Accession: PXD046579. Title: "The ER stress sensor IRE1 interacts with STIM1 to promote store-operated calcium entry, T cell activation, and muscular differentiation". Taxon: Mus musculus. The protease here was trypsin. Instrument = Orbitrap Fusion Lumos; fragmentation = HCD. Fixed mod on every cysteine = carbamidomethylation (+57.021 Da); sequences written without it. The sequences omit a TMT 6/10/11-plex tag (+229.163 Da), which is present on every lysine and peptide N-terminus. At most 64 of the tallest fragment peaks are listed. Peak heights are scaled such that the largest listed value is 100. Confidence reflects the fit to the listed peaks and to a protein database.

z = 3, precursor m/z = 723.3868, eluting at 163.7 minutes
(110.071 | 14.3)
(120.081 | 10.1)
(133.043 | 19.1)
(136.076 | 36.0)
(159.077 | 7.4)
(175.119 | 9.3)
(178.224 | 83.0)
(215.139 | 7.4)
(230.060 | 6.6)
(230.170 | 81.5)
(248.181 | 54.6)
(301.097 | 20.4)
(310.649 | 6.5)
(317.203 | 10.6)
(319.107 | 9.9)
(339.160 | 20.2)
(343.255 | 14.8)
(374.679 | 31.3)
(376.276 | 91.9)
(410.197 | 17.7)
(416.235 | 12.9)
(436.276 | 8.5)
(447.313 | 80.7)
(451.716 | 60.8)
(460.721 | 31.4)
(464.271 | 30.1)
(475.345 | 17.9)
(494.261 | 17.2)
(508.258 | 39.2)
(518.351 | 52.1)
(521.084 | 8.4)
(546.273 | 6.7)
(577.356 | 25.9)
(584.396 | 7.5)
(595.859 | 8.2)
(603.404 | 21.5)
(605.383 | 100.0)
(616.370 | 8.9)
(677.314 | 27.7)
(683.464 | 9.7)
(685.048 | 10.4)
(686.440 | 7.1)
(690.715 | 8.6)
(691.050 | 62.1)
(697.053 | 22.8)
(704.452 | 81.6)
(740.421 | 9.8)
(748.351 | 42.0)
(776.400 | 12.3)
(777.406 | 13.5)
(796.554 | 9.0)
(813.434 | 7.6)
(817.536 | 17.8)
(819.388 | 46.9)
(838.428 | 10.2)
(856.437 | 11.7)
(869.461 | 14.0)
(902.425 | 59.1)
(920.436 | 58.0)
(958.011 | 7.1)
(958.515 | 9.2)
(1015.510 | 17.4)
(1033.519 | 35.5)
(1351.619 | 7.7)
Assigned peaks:
  376.276 y1 +K
  447.313 y2 +A
  518.351 y3 +A
  605.383 y4 +S
  704.452 y5 +V
  817.536 y6 +I
  416.235 b2 +AD
  677.314 b5 +M(ox)GG
  748.351 b6 +A
  819.388 b7 +A
  920.436 b8 +T
  1033.519 b9 +I
  1351.619 b12 +CSA
  686.440 y5-18
  436.276 y7-17^2
  856.437 b8-64
  902.425 b8-18
  1015.510 b9-18
  159.077 int. SA
  215.139 int. TI
  301.097 int. CSA-18
  319.107 int. CSA
  133.043 immonium C(cam)
  230.170 tag ion
Suggested sequence: ADM(ox)GGAATICSAIVSAAK - near certain
Chemical formula: C85[13C]8H160N22[15N]2O30S2
Share of listed intensity explained: 53%
Organism: Mus musculus